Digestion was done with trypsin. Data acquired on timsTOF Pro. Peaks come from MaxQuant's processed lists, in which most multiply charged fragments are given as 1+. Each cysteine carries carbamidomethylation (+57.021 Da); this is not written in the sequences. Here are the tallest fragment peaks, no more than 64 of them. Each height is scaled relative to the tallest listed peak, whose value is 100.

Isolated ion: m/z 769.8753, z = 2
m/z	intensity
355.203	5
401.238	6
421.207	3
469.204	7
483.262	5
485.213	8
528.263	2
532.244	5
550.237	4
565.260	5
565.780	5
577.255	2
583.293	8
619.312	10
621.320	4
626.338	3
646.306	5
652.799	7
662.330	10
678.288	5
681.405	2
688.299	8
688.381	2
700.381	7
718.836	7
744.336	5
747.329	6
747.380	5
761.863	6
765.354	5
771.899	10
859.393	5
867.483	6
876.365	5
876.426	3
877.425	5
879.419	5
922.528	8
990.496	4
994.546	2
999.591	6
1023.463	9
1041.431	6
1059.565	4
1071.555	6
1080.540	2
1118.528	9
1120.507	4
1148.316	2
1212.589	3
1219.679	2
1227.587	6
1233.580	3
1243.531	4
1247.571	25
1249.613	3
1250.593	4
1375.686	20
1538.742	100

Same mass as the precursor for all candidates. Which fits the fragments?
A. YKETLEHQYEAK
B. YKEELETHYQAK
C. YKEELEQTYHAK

C, which is YKEELEQTYHAK. How many b and y ions match? 4 for A, 6 for B and 8 for C.

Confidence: 99%
Labelled peaks:
- 355.203: y3
- 421.207: b3
- 532.244: b4-H2O
- 550.237: b4
- 619.312: y5
- 646.306: b5-NH3
- 652.799: b10-NH3²⁺
- 688.299: b11-NH3²⁺
- 747.380: y6
- 859.393: y7-NH3
- 876.426: y7
- 1118.528: y9
- 1247.571: y10
- 1375.686: y11
- 1538.742: prec